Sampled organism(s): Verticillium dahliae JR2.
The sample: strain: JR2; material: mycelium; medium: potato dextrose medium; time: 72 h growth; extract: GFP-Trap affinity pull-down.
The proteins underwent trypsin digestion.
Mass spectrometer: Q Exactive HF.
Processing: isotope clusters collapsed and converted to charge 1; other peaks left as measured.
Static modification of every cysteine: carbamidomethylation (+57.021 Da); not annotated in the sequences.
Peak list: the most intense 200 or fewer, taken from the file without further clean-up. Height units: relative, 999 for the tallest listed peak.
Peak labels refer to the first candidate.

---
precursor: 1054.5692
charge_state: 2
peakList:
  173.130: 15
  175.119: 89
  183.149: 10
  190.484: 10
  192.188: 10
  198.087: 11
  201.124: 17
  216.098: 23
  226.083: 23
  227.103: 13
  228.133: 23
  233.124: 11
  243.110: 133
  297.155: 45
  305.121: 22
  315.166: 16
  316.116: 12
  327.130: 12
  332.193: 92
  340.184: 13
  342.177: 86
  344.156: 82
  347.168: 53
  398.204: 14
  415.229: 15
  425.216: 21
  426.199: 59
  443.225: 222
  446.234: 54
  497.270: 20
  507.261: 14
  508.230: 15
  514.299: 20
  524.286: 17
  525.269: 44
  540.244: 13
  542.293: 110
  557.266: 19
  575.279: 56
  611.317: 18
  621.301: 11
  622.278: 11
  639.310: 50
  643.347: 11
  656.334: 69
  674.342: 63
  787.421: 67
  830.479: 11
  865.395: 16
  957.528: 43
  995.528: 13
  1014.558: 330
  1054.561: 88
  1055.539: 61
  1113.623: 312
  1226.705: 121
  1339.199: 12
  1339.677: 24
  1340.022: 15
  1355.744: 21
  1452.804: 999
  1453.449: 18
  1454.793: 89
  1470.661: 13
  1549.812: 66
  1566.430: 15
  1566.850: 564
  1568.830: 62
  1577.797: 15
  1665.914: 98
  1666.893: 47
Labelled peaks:
175.12,y1 +R
347.17,y3 +GD
446.23,y4 +V
575.28,y5 +E
674.34,y6 +V
787.42,y7 +I
957.53,y9 +GL
1014.56,y10 +G
1113.62,y11 +V
1226.71,y12 +I
1355.74,y13 +E
1452.80,y14 +P
1566.85,y15 +N
1665.91,y16 +V
201.12,b2 +VT
315.17,b3 +N
443.23,b4 +Q
542.29,b5 +V
656.33,b6 +N
995.53,b9 +PEI
557.27,y5-H2O
1549.81,y15-NH3
297.16,b3-H2O
425.22,b4-H2O
426.20,b4-NH3
524.29,b5-H2O
525.27,b5-NH3
639.31,b6-NH3
865.40,b8-NH3
173.13,a2
415.23,a4
514.30,a5
198.09,internal TN-H2O
216.10,internal TN
227.10,internal PE
228.13,internal QV
243.11,internal NQ
340.18,internal PEI
342.18,internal NQV
344.16,internal TNQ
Possible peptides: {"VTNQVNPEIVGGLIVEVGDR": "99%"}
Chemical formula: C91H154N26O31
Monoisotopic mass: 2107.1273 Da
Error: -1.7 ppm
Matched intensity: 84%
Backbone bonds with an ion: 16 of 19
Precursor neutral mass: 2107.124 Da
Residues the ladder does not order: V1-T2, G12-L13, G18-D19